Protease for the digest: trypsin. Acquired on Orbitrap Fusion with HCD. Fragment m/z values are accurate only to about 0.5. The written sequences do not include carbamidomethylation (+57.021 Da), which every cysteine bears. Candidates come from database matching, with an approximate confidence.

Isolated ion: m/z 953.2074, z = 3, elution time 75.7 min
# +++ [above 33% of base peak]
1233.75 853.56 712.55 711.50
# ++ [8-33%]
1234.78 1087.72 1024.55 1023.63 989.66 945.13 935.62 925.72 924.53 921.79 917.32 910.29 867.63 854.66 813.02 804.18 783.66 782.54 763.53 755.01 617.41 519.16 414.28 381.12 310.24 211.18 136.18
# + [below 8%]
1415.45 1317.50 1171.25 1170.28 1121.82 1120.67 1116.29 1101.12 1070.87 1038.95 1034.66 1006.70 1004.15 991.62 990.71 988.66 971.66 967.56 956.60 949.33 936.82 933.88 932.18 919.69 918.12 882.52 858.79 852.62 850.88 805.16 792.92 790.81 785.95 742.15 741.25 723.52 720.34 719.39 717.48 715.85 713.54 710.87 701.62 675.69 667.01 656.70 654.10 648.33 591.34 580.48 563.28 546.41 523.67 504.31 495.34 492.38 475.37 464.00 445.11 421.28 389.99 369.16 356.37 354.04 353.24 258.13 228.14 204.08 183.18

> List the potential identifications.
SLGYVAQNRPGPAITVPLVAAAPTVPAAR (99%)

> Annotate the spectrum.
136.18 imm. Y
183.18 b2-H2O
211.18 b4²⁺
258.13 b3
414.28 y4
421.28 b4
591.34 b6
617.41 y13²⁺
667.01 y14²⁺
711.50 y7
712.55 y7 13C
717.48 y15²⁺
719.39 b7
763.53 b15²⁺
782.54 y8
783.66 y8 13C
804.18 b16-H2O²⁺
813.02 b16²⁺
853.56 y9
854.66 y9 13C
867.63 y26³⁺
924.53 y10
925.72 y10 13C
967.56 b19²⁺
989.66 b9
990.71 b9 13C
1023.63 y11
1233.75 y13
1234.78 y13 13C

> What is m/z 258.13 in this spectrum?
That's b3 at m/z 258.13, in other words the first 3 residues (SLG), charge 1+.

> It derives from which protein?
Helicase C-terminal domain-containing protein (TK0001_0940, A0A2N9AJX8), residues 811 to 839.

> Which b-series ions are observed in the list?
b3, b4, b6, b7, b9, b15, b16 and b19.